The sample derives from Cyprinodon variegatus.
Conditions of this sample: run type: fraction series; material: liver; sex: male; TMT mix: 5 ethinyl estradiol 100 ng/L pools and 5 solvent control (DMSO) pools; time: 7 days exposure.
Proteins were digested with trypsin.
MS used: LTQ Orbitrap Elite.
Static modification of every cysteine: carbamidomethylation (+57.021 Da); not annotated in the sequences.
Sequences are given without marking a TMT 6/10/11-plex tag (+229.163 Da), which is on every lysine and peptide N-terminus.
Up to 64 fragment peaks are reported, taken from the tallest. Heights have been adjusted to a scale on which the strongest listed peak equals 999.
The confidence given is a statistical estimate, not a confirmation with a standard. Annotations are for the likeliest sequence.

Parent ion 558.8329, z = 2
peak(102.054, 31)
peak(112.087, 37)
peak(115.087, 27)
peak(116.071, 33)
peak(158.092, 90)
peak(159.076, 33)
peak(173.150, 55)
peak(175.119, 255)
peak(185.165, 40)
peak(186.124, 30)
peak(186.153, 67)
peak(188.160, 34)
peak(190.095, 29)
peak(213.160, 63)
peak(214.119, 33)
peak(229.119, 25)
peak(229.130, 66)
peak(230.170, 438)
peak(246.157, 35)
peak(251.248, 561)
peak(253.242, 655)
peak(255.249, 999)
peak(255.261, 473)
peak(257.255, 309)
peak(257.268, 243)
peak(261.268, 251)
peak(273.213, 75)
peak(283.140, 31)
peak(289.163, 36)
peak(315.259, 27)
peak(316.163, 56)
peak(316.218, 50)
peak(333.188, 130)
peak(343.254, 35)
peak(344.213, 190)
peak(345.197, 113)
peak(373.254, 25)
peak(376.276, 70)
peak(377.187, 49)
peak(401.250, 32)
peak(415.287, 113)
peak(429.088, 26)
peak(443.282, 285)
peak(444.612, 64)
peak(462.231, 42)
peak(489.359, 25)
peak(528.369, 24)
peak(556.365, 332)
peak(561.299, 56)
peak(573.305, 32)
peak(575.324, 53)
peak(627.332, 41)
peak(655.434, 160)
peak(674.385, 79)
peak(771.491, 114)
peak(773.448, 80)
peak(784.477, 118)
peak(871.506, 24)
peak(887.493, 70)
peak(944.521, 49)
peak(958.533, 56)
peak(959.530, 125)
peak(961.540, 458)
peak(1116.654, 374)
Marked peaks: whole tag 230.170, precursor 1116.654, b3 556.365, b2 443.282, y1 175.119, b1 344.213, b4 655.434, y3 333.188, b5 784.477, a2 415.287, y1-NH3 158.092, y7 773.448, y6 674.385, y2-NH3 229.130, y5 561.299, y3-NH3 316.163, a1 316.218, y4 462.231, imm R-NH3 112.087, y2 246.157, imm E 102.054, b6 871.506, a3 528.369
First choice: NVLVESAR [confident, 99%]
Mods: only the fixed ones; Chemical formula: C45[13C]4H86N13[15N]O15; Calculated monoisotopic mass: 1115.6502 Da; Backbone bonds with an ion: 7 of 7; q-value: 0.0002; Protein: Zgc:162944 (A0A3Q2GQL0); Position in protein: 93-100; Observed mass: 1115.651 Da; Stretches of unproven order: none